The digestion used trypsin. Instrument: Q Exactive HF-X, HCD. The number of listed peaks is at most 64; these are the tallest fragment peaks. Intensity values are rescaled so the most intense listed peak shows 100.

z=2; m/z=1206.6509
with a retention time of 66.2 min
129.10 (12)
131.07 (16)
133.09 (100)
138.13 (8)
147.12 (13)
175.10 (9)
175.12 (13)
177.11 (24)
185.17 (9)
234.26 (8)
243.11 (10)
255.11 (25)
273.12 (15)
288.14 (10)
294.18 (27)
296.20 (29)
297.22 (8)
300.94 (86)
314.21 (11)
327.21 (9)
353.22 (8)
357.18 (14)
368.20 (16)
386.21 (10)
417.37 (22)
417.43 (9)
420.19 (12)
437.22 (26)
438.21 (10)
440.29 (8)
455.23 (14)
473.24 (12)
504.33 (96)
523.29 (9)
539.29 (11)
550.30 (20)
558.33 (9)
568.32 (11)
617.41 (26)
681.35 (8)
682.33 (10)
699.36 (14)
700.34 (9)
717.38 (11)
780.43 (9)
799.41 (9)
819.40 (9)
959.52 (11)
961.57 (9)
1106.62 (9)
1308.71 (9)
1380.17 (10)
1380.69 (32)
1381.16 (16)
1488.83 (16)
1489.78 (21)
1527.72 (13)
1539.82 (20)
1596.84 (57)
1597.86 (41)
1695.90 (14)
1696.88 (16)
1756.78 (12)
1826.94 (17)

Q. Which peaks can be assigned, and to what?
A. y1 +K at 147.12; y2 +F at 294.18; y4 +PI at 504.33; y5 +L at 617.41; y9 at 1106.62; y11 +TT at 1308.71; y14 +GSS at 1539.82; y15 +G at 1596.84; y16 +V at 1695.90; y17 +M at 1826.94; b3 +NGT at 273.12; b4 +L at 386.21; b5 +S at 473.24; b7 +IM at 717.38; y1-H2O at 129.10; b3-H2O at 255.11; b4-H2O at 368.20; b5-H2O at 455.23; b6-H2O at 568.32; b7-H2O at 699.36; b7-NH3 at 700.34; b8-NH3 at 799.41; internal MVG at 288.14; internal LSI-H2O at 296.20; internal LSI at 314.21

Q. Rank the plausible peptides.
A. NGTLSIMVGGSSTTFDQVLPIFK (probable)

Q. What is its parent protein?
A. NAD(P)-dependent oxidoreductase (KII88_04755, A0AB35FZB0, Leuconostoc gelidum), residues 129 to 151; number of other genes with the same peptide: 1.

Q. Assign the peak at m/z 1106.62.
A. For m/z 1106.62, the assignment is y9: the last 9 residues (FDQVLPIFK), charge 1+.

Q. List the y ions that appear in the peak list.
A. y1, y2, y4, y5, y9, y11, y14, y15, y16 and y17.